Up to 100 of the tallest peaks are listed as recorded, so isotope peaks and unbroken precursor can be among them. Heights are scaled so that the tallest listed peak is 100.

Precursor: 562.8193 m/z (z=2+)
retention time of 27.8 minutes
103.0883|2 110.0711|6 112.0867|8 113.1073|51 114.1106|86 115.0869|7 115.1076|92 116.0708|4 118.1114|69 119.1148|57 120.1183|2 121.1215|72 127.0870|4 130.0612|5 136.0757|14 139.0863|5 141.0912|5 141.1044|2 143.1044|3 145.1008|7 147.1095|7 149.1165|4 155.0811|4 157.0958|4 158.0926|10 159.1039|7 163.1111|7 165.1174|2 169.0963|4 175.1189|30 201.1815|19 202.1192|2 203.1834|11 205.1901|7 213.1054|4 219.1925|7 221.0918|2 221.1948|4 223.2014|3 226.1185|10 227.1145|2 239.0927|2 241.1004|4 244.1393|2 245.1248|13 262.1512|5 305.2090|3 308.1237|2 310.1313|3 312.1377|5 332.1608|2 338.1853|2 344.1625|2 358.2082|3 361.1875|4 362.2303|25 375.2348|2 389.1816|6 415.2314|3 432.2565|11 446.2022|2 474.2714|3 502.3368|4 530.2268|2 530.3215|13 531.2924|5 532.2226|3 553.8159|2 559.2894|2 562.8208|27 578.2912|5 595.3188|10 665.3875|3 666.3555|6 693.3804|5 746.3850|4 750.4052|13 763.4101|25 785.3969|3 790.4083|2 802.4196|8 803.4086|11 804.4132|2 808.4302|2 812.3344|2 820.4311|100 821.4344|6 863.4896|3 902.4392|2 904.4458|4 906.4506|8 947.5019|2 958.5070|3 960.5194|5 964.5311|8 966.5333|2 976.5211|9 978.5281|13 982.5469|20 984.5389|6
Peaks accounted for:
ion	m/z
y1 +R	175.1189
y2 +S	262.1512
y3 +L	375.2348
y4 +G	432.2565
y5 +Y	595.3188
y6 +A	666.3555
y7 +P	763.4101
b1 +(itraq8)-G	362.2303
b3 +PA	530.3215
b4 +Y	693.3804
b5 +G	750.4052
b6 +L	863.4896
y1-NH3	158.0926
y2-H2O	244.1393
y2-NH3	245.1248
y3-NH3	358.2082
y4-NH3	415.2314
y5-NH3	578.2912
y7-NH3	746.3850
a4	665.3875
precursor-H2O++	553.8159
precursor++	562.8208
internal-PAY	332.1608
internal-PAYG	389.1816
imm R-NH3	112.0867
imm Y	136.0757
reporter ion	113.1073
reporter ion	114.1106
reporter ion	115.1076
reporter ion	118.1114
reporter ion	119.1148
reporter ion	120.1183
reporter ion	121.1215
Likeliest peptide: (itraq8)-GPAYGLSR
Conf.: very high, 99%
Other candidates: none close
Modifications: an iTRAQ 8-plex tag on the N-terminus; Monoisotopic mass: 1123.6293 Da; Intensity explained: 62%; Backbone bonds with an ion: 7 of 7; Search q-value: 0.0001

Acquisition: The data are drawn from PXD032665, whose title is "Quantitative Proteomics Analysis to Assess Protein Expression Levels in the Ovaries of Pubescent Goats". Organism: Capra hircus. Sample conditions: strain: Anhui white goat; material: ovary; itraq mix: prepubertal and pubertal ovaries. Proteolysis was carried out with trypsin. Run on Q Exactive HF.